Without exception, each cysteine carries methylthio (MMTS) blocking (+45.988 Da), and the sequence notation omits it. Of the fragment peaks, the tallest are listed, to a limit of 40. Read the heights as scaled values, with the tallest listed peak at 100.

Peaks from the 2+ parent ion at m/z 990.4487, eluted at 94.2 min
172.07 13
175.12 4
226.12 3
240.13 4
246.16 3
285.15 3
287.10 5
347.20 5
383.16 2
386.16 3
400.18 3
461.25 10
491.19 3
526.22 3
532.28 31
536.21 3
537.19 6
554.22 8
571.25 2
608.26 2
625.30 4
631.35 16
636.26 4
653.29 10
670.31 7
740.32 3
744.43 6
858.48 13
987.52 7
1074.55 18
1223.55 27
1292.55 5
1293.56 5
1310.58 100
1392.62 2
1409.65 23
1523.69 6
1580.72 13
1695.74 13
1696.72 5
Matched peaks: y12 1310.58, y5 532.28, y11 1223.55, y13 1409.65, y10 1074.55, y6 631.35, b2 172.07, y16 1695.74, y8 858.48, y15 1580.72, b7-NH3 653.29, y4 461.25, b6-NH3 554.22, y9 987.52, b7 670.31, y7 744.43, y14 1523.69, y12-NH3 1293.56, y3 347.20, int(DGN) 287.10, y1 175.12, b4 400.18, b3 285.15, int(DGNV) 386.16, y2 246.16, b8-NH3 740.32, b6 571.25, b4-NH3 383.16, y13-NH3 1392.62
Leading candidate: GNIDGNVSCSENLVANTAR
Match confidence: almost certain
Other candidates: none found
PTMs: only the fixed ones
Precursor error: -0.4 ppm
Explained intensity: 90%
Bond coverage: 17 of 18
Species: Homo sapiens
Measured neutral mass: 1978.883 Da

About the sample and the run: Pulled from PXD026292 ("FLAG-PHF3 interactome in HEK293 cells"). The sample analysed here came from Homo sapiens. The sample: strain: HEK293T; material: cells (anti-FLAG immunoprecipitate); time: 48 h after transfection; extract: glycine eluate, trypsin digest. enzyme=trypsin. The spectra come from Q Exactive, and fragmentation was by HCD.